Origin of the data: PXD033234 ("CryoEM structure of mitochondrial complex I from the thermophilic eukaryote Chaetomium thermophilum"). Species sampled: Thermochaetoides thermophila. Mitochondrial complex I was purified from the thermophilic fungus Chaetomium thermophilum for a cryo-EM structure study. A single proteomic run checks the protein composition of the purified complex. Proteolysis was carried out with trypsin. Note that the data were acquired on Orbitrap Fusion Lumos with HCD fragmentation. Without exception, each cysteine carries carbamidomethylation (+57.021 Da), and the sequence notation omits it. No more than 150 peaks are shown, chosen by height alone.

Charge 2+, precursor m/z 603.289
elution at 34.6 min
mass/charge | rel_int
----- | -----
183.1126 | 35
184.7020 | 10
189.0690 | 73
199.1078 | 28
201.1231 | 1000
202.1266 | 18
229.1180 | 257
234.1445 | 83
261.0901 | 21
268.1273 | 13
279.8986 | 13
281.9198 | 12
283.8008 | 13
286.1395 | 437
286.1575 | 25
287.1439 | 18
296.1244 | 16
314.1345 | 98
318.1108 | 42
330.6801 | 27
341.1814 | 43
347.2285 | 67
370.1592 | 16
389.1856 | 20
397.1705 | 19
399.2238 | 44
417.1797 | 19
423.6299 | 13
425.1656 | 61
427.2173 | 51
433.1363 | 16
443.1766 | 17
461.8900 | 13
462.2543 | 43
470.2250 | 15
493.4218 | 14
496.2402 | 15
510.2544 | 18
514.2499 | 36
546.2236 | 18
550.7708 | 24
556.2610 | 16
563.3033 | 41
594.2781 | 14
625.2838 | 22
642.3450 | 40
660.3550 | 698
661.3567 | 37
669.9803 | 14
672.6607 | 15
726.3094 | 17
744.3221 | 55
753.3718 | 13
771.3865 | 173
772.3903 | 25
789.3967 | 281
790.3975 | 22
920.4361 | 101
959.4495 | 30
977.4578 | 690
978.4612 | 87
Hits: {"DLGMEPTDISK": "99%"}
Modified residues: none
Formula: C50H84N12O20S
Intensity explained: 90%
Bonds covered: 8 of 10
Protein match: NADH dehydrogenase (Ubiquinone)-like protein (CTHT_0048740, G0SB35)
Protein positions: 320-330
Organism: Chaetomium thermophilum
Residues the ladder does not order: D1-L2, S10-K11
Peak labels: 234.1445 -> y(2) +SK, 347.2285 -> y(3) +I, 462.2543 -> y(4) +D, 563.3033 -> y(5) +T, 660.3550 -> y(6) +P, 330.6801 -> y(6)^2+, 789.3967 -> y(7) +E, 920.4361 -> y(8) +M, 977.4578 -> y(9) +G, 229.1180 -> b(2) +DL, 286.1395 -> b(3) +G, 417.1797 -> b(4) +M, 546.2236 -> b(5) +E, 744.3221 -> b(7) +PT, 642.3450 -> y(6)-18, 771.3865 -> y(7)-18, 959.4495 -> y(9)-18, 268.1273 -> b(3)-18, 726.3094 -> b(7)-18, 201.1231 -> a(2), 389.1856 -> a(4), 594.2781 -> parent-18^2+, 189.0690 -> int GM, 199.1078 -> int PT, 261.0901 -> int ME, 296.1244 -> int PTD-18, 314.1345 -> int PTD, 318.1108 -> int GME, 427.2173 -> int PTDI, 443.1766 -> int EPTD, 514.2499 -> int PTDIS, 202.1266 -> a(2) 13C, 287.1439 -> b(3) 13C, 661.3567 -> y(6) 13C, 772.3903 -> y(7)-18 13C, 790.3975 -> y(7) 13C, 978.4612 -> y(9) 13C